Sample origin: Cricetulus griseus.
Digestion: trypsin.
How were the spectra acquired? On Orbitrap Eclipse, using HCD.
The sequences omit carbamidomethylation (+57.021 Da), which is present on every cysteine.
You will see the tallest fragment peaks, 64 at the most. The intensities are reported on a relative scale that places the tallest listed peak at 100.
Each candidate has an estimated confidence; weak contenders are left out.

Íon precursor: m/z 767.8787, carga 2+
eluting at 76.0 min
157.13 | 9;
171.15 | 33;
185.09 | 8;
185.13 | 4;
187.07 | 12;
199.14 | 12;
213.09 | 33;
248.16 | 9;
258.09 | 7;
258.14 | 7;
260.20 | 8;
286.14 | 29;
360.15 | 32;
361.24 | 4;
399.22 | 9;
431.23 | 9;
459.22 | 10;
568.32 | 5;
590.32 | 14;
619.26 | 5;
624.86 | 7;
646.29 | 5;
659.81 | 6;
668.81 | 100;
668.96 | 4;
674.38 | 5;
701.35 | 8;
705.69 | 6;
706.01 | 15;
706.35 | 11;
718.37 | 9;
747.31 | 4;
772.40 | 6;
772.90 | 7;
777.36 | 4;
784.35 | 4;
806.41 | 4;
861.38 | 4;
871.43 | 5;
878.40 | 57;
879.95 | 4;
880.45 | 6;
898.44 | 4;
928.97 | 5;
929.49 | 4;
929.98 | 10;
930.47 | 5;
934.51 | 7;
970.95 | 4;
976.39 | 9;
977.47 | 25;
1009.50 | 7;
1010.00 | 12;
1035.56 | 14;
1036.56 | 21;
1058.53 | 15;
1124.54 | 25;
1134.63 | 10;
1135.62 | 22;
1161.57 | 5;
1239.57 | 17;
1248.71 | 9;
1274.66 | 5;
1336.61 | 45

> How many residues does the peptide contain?
Length: 14 residues.

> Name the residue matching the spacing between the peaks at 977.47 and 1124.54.
Measured gap 147.07 versus residue mass 147.07: a match to phenylalanine (F).

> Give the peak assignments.
  668.81 y(12)^2
  878.40 y(8)
  1336.61 y(12)
  213.09 internal PD
  171.15 a(2)
  360.15 internal PDF
  286.14 internal GDI
  977.47 y(9)
  1124.54 y(10)
  1239.57 y(11)
  590.32 y(6)
  199.14 b(2)
  459.22 internal VPDF
  718.37 y(7)
  248.16 y(2)
  185.09 internal PD-28
  701.35 y(7)-17
  659.81 y(12)-18^2
  619.26 internal PDFVC
  861.38 y(8)-17
  747.31 internal PDFVCQ
  361.24 y(3)

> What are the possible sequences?
VVPDFVCQGGDITK [confident, 99%]

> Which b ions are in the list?
b2.

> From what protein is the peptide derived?
E3 SUMO-protein ligase RanBP2 (Ranbp2, A0A8C2QC64), residues 2986 to 2999; it is shared, with other genes numbering 1.

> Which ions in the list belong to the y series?
y2, y3, y6, y7, y8, y9, y10, y11 and y12.

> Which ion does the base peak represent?
Assignment for m/z 668.81: y(12)^2, i.e. the last 12 residues (PDFVCQGGDITK), charge 2+.